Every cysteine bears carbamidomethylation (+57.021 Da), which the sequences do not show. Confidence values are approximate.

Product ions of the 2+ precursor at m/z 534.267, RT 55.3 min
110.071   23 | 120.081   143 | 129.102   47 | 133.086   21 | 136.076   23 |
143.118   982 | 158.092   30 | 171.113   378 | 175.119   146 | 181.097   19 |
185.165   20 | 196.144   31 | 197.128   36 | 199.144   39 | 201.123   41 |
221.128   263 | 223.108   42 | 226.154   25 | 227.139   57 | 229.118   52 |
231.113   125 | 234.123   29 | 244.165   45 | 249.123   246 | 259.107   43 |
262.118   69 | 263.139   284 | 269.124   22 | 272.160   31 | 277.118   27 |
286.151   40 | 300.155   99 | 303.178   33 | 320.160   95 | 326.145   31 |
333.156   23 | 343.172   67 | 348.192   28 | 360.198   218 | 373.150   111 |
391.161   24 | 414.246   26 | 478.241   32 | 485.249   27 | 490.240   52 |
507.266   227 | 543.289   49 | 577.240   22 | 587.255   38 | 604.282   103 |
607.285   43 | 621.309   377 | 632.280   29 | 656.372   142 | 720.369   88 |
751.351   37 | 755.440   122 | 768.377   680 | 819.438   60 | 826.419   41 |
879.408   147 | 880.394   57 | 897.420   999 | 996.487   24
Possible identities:
1. AVEFNFGQR (0.99)
Elemental formula: C48H70N14O14 | Monoisotopic mass: 1066.5196 Da | Share of listed intensity explained: 74% | Backbone bonds with an ion: 8 of 8 | Protein: Heterogeneous nuclear ribonucleoprotein U-like protein 1 (HNRNPUL1, Q9BUJ2) | Taxon: Homo sapiens
Fragment matches: immonium F 120.081, a2 143.118, y1-17 158.092, b2 171.113, y1 175.119, internal-VE-28 201.123, internal-VE 229.118, internal-FN-28 234.123, internal-EF-28 249.123, internal-EF-18 259.107, internal-FN 262.118, a3 272.160, internal-EF 277.118, y2-17 286.151, b3 300.155, y2 303.178, internal-FGQ 333.156, y3-17 343.172, y3 360.198, internal-EFN-18 373.150, internal-EFN 391.161, y4-17 490.240, y4 507.266, y5-17 604.282, y5 621.309, y6-17 751.351, y6 768.377, y7-18 879.408, y7-17 880.394, y7 897.420, y8 996.487

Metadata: Material from Homo sapiens was analysed. The sample: clinical group: histologically normal; time: adult; material: B cells; extract: SDS-PAGE gel protein fractionation; method: gel fractionation, LTQ Orbitrap Elite; fraction: 13. For these spectra the fragmentation method was HCD.